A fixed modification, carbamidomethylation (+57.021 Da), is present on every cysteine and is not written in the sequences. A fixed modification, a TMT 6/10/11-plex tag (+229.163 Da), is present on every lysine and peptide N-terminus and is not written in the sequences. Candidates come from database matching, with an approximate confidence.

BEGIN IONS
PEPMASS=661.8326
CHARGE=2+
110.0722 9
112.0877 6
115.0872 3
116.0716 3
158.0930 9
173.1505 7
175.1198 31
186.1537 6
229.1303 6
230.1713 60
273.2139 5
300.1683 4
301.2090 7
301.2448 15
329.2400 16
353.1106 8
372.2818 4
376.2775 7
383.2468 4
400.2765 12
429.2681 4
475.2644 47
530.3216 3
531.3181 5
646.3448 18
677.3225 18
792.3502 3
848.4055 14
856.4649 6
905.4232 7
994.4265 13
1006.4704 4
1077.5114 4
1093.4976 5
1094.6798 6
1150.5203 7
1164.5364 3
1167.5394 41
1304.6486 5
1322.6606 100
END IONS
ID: VAMDSDGTAAR
Assignment confidence: 0.99
Other possibilities: nothing close
Formula: C50[13C]4H92N15[15N]O20S | Precursor mass error: +0.6 ppm | Share of listed intensity explained: 74% | Bond coverage: 9 of 10 | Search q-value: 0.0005 | Protein: Peroxiredoxin (bcp, Q0KEW4) | Species: Cupriavidus necator | Measured neutral mass: 1321.651 Da
Labelled peaks: [(1322.66, "precursor"), (230.17, "cleaved tag"), (475.26, "y5"), (175.12, "y1"), (677.32, "y7"), (646.34, "b4"), (329.24, "b1"), (301.24, "a1"), (848.41, "b6"), (994.43, "y10"), (400.28, "b2"), (158.09, "y1-NH3"), (905.42, "b7"), (229.13, "y2-NH3"), (112.09, "R-NH3 immonium"), (531.32, "b3"), (1006.47, "b8"), (372.28, "a2"), (300.17, "y3-NH3"), (1077.51, "b9"), (792.35, "y8")]

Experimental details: Material from Cupriavidus necator H16 was analysed. Sample conditions: strain: H16; material: cells. Cleavage enzyme: trypsin. The mass spectrometer used for acquisition was Q Exactive. The peak lists were processed by MaxQuant, which moves fragments of known charge to their 1+ m/z.